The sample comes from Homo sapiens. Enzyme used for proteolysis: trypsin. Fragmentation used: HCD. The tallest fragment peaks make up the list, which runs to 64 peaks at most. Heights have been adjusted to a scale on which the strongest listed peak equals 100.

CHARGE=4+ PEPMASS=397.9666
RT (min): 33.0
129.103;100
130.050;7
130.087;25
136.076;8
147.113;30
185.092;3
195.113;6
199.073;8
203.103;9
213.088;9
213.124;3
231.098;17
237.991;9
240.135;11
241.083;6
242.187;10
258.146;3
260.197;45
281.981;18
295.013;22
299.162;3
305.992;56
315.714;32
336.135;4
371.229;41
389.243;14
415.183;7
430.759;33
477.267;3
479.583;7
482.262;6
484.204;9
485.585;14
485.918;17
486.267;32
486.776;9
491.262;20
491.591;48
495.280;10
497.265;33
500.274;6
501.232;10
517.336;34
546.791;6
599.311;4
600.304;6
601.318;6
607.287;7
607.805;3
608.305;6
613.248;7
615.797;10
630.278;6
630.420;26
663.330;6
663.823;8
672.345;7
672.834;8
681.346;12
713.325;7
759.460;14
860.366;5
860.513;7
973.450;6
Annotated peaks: 129.103 y(1)-H2O, 130.087 y(1)-NH3, 147.113 y(1), 203.103 internal ET-CO, 213.088 internal ET-H2O, 231.098 internal ET, 240.135 internal KE-H2O, 242.187 y(2)-H2O, 258.146 internal KE, 260.197 y(2), 315.714 y(5) 2+, 371.229 y(3)-H2O, 389.243 y(3), 430.759 y(7) 2+, 495.280 y(8) 2+, 497.265 y(12) 3+, 500.274 internal EIKE, 501.232 internal KEEN, 517.336 y(4), 600.304 b(5), 608.305 y(10)-NH3 2+, 630.420 y(5), 672.345 y(11)-H2O 2+, 672.834 y(11)-NH3 2+, 681.346 y(11) 2+, 759.460 y(6), 860.513 y(7)
First choice: VKEENETEIKEIK [99%]
PTMs: none
Precursor mass error: +1.1 ppm
Backbone bonds with an ion: 10 of 12
Source protein: AT-rich interactive domain-containing protein 4B (ARID4B, Q4LE39)